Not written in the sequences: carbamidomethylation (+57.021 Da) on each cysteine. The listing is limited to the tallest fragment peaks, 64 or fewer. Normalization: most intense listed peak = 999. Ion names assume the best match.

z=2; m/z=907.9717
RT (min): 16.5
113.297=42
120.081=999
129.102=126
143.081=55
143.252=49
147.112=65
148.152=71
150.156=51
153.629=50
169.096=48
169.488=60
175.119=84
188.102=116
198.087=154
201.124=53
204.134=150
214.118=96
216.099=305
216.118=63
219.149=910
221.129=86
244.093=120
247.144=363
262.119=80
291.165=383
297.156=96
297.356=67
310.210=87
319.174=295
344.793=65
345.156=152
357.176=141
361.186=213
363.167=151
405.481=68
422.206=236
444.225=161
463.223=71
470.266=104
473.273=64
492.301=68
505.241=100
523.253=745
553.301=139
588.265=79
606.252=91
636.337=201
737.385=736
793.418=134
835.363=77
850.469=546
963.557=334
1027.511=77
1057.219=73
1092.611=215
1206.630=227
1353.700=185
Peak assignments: 147.112 = y1 +K, 204.134 = y2 +G, 291.165 = y3 +S, 422.206 = y4 +M, 523.253 = y5 +T, 636.337 = y6 +I, 737.385 = y7 +T, 850.469 = y8 +I, 963.557 = y9 +L, 1206.630 = y11 +NE, 1353.700 = y12 +F, 247.144 = b2 +FV, 361.186 = b3 +N, 129.102 = y1-18, 505.241 = y5-18, 473.273 = y9-18(2+), 444.225 = b4-18, 835.363 = b7-17, 219.149 = a2, 188.102 = internal NT-28, 198.087 = internal NT-18, 214.118 = internal VN, 216.099 = internal NT, 244.093 = internal NE, 262.119 = internal FN, 345.156 = internal NTF-18, 357.176 = internal NEL, 363.167 = internal NTF, 120.081 = immonium F
Likeliest peptide: FVNTFNELITITMSGK
Estimated probability: 99%
Also possible: none in contention
Modified residues: none
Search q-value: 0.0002
Residues whose order the peaks leave open: F1-V2, N6-E7

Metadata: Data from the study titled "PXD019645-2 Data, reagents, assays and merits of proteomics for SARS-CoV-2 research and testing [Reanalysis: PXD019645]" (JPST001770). Digest: trypsin. Instrument | Orbitrap Fusion Lumos.